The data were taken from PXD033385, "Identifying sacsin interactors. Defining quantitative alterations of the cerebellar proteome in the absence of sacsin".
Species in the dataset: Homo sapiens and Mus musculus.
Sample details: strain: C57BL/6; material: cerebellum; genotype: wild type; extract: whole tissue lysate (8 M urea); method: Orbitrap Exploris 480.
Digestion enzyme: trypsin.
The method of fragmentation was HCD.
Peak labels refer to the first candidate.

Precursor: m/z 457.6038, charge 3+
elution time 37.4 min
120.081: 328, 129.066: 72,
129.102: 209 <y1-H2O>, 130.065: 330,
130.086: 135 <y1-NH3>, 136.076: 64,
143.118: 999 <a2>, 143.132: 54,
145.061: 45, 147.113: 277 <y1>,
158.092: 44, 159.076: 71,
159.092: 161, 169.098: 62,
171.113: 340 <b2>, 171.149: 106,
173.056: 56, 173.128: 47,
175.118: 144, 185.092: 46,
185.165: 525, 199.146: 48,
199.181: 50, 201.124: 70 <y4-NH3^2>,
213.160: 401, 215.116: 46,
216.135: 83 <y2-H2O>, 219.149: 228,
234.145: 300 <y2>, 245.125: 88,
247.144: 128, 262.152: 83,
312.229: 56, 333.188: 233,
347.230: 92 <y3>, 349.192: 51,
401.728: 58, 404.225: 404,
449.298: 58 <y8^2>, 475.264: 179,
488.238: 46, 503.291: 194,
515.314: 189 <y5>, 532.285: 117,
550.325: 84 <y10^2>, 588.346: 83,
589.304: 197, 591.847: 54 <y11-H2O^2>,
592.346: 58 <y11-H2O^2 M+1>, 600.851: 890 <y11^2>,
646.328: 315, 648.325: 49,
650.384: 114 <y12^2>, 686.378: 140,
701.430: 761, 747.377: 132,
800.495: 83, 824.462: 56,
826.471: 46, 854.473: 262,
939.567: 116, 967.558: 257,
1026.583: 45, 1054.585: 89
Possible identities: {"AVTSDRILPALSK": 0.99}
PTMs: none
Share of listed intensity explained: 35%
From protein: Sodium/hydrogen exchanger 1 (Slc9a1, Q61165)
Precursor neutral mass: 1369.790 Da
Order not shown by the fragments: S4-D5, R6-L8, P9-A10
Looks chimeric with: VFTSWTGGGAAASR, 3+, precursor 456.56. Ions: y1 175.12, b2 247.14, y2 262.15, y3 333.19, y4 404.23, y5 475.26, y6 532.29, y7 589.30, y8 646.33, y9 747.38